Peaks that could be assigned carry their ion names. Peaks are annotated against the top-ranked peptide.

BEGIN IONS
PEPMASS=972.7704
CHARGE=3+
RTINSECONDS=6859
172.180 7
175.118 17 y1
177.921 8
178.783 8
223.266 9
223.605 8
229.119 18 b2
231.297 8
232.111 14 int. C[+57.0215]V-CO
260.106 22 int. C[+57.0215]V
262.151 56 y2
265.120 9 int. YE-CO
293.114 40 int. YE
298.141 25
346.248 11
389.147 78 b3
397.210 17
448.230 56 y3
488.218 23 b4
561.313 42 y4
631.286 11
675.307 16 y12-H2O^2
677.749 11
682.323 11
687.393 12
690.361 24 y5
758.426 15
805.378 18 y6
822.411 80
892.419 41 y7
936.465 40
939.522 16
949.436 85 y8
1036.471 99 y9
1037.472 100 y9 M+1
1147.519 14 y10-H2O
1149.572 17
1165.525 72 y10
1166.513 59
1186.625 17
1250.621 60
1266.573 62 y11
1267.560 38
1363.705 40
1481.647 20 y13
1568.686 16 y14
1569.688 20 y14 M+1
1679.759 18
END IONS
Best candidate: VEC[+57.0215]VVNNAGIYESNTTESGSDELWSR (0.99)
Molecular formula: C121H186N34O48S
Calculated monoisotopic mass: 2915.2879 Da
Precursor error: +0.5 ppm
Source protein: Oxidoreductase (fabG, Q6MLN8)
Residues: 151-176
Organism: Bdellovibrio bacteriovorus

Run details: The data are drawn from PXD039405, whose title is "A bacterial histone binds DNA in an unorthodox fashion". Experimental condition: organism: Bdellovibrio bacteriovorus; material: cells; extract: whole cell extract; method: Q Exactive, HCD, 120 min gradient. The peptides come from proteins digested with trypsin. These are HCD spectra.